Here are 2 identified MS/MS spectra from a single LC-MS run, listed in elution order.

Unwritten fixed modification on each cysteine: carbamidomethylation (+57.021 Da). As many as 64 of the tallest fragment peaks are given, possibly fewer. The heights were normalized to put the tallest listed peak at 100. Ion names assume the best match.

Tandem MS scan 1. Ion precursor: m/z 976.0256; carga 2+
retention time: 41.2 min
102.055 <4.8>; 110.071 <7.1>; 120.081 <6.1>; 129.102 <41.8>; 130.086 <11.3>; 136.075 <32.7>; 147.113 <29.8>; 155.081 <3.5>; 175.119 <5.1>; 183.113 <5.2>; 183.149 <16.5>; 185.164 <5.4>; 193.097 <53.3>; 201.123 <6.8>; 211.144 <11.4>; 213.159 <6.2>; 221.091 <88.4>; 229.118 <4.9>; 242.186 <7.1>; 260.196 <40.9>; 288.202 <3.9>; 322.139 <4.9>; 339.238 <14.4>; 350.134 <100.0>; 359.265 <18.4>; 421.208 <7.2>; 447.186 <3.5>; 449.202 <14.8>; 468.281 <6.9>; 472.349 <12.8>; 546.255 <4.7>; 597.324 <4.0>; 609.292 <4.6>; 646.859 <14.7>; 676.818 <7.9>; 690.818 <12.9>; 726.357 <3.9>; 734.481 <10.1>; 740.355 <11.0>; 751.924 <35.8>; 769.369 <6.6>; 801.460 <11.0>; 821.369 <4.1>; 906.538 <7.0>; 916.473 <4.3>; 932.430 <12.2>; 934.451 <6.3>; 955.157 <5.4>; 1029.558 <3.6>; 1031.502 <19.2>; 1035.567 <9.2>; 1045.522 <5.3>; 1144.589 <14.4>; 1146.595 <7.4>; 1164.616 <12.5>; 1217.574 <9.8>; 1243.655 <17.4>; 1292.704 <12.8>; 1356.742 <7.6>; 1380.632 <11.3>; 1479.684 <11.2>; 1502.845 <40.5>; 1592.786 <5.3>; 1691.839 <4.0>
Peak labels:
mz,ion
147.113,y1 +K
260.196,y2 +L
359.265,y3 +V
472.349,y4 +L
734.481,y6 +YV
906.538,y8 +GD
1035.567,y9 +E
1164.616,y10 +E
1292.704,y11 +K
646.859,y11(2+)
1502.845,y13 +PI
751.924,y13(2+)
801.460,y14(2+) +V
221.091,b2 +GY
350.134,b3 +E
449.202,b4 +V
546.255,b5 +P
916.473,b8 +IKE
1045.522,b9 +E
1217.574,b11 +GD
609.292,b11(2+)
1380.632,b12 +Y
690.818,b12(2+)
1479.684,b13 +V
740.355,b13(2+)
1592.786,b14 +L
1691.839,b15 +V
129.102,y1-H2O
130.086,y1-NH3
242.186,y2-H2O
1146.595,y10-H2O
193.097,a2
322.139,a3
421.208,a4
183.149,int PI-CO
185.164,int VL-CO
201.123,int EV-CO
211.144,int PI
213.159,int VL
229.118,int EV
339.238,int PIK
468.281,int PIKE
597.324,int PIKEE
102.055,immonium E
136.075,immonium Y
Candidate peptides: {"GYEVPIKEEGDYVLVLK": 0.99}

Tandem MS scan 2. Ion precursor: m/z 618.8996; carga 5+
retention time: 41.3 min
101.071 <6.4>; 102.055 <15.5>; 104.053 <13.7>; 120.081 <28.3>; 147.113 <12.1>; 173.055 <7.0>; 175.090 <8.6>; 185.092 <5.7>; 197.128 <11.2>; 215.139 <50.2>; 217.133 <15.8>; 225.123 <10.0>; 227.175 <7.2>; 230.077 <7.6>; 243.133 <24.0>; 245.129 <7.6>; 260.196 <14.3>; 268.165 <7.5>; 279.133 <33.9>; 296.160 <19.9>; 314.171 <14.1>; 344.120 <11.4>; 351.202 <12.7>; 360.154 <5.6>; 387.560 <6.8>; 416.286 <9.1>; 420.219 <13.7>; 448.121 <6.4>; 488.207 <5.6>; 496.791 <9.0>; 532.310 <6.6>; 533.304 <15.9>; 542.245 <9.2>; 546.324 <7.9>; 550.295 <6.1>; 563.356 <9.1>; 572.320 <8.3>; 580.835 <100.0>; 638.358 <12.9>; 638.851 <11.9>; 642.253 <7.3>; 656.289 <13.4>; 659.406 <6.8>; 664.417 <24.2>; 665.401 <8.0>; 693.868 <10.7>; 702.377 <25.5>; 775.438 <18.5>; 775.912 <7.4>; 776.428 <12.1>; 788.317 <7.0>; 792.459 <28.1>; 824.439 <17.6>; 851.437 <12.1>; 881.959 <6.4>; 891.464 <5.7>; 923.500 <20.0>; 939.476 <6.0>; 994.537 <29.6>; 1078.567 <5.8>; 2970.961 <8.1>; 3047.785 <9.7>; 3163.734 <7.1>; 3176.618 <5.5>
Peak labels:
mz,ion
496.791,y8(2+)
532.310,y9(2+) +A
580.835,y10(2+) +P
387.560,y10(3+)
702.377,y12(2+) +QD
775.912,y13(2+) +F
824.439,y14(2+) +P
173.055,b2 +DG
230.077,b3 +G
344.120,b4 +N
788.317,b8
572.320,y10-NH3(2+)
693.868,y12-NH3(2+)
642.253,b7-NH3
268.165,int PAV
542.245,int PSELD
656.289,int PSELDN
101.071,immonium Q
102.055,immonium E
120.081,immonium F
Candidate peptides: {"DGGNPFAEPSELDNPFQDPAVIQHRPSR": 0.90}

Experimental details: Biological source: Homo sapiens. Sample details: run type: fraction series; strain: HCCLM3; material: cells; health: hepatocellular carcinoma; method: Q Exactive, data-dependent LC-MS/MS. Fragmented by HCD.